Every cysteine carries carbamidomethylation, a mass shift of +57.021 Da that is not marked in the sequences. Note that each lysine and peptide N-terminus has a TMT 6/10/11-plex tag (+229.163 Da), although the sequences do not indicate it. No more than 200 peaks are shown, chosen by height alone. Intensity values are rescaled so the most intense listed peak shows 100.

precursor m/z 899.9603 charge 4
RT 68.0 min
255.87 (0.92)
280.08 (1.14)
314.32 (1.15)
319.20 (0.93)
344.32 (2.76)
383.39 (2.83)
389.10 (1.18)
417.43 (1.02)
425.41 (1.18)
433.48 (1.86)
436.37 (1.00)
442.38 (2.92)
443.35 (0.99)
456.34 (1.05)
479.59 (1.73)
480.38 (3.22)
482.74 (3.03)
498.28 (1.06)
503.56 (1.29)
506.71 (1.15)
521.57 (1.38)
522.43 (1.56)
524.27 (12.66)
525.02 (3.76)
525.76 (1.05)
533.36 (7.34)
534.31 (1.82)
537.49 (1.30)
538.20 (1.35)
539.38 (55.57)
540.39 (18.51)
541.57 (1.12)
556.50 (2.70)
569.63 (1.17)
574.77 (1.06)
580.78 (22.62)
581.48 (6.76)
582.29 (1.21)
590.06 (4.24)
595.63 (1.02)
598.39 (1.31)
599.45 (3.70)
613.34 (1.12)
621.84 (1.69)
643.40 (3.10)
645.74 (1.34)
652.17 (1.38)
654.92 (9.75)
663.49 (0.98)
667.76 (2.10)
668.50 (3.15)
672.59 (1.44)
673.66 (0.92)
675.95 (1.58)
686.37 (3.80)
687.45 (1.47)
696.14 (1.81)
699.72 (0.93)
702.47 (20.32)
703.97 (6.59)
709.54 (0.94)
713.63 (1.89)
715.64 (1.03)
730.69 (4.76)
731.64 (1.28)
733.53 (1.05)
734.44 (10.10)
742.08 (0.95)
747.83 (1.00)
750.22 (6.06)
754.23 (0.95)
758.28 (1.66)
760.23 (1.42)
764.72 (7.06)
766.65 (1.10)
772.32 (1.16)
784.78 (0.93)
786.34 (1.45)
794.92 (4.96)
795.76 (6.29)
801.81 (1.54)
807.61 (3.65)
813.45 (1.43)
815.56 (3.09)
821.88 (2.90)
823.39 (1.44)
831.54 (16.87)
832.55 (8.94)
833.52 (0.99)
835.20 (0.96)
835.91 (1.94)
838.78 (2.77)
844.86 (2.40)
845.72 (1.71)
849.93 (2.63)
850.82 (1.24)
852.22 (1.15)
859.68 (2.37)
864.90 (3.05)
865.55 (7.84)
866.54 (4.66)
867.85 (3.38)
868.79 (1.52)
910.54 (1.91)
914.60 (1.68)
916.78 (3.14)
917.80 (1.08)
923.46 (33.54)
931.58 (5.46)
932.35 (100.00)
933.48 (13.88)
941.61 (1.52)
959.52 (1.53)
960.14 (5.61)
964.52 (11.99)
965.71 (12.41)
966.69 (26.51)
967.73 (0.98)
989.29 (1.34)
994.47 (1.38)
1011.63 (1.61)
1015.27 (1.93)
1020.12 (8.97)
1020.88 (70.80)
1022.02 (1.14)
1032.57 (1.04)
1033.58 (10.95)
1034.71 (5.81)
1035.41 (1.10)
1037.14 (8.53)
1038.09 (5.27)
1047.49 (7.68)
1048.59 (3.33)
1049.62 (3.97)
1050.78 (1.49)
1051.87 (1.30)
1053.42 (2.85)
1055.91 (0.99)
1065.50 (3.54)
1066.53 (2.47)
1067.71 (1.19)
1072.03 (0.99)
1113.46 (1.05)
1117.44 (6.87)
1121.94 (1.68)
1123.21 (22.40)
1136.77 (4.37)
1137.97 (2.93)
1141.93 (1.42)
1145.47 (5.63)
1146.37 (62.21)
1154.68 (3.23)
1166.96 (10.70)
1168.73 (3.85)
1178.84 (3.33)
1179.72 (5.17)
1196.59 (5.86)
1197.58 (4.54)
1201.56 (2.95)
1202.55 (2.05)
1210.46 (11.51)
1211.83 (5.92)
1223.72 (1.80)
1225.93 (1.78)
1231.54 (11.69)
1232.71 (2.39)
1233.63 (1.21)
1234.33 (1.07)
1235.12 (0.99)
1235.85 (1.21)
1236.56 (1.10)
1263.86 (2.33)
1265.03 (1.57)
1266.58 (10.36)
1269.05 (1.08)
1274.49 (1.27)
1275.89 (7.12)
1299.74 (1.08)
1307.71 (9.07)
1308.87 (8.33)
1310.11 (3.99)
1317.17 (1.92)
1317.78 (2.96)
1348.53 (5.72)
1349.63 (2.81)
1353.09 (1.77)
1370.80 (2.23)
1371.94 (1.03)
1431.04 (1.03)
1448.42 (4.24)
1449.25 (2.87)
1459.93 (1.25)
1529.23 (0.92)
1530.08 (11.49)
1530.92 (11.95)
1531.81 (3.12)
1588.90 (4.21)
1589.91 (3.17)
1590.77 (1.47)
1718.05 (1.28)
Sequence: TGDACMVTLEPTKPLCVESFAEYPPLGR
Reliability: 0.99
PTMs: only the fixed ones | Molecular formula: C153[13C]8H256N36[15N]2O48S3 | Bond coverage: 15 of 27 | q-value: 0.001 | Measured neutral mass: 3595.812 Da | Order not fixed by the main ion series: T1-C5, P11-K13, P14-L15, C16-V17, F20-A21, P25-R28
Peak identities: 442.38 y4, 443.35 y4 isotope, 539.38 y5, 540.39 y5 isotope, 702.47 y6, 734.44 b5, 831.54 y7, 832.55 y7 isotope, 865.55 b6, 866.54 b6 isotope, 932.35 b13^2+, 964.52 b7, 1037.14 b15^2+, 1049.62 y9, 1050.78 y9 isotope, 1065.50 b8, 1066.53 b8 isotope, 1166.96 b17^2+, 1210.46 y19^2+, 1231.54 b18^2+, 1307.71 b10, 1308.87 b10 isotope, 1448.42 b22^2+, 1530.08 b23^2+

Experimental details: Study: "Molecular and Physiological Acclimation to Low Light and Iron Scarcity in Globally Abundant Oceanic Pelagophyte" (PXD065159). Sample organism: Pelagomonas calceolata. The sample: strain: CCMP1756; material: cells; medium: Aquil synthetic seawater; mixed conditions: iron replete, deplete and resupply at high and low light, day and night, plus pooled reference; fraction: 10. Proteins were digested with trypsin. Run on LTQ Orbitrap Velos, fragmented with CID. Low-resolution MS/MS; allow 0.5 m/z on fragment masses.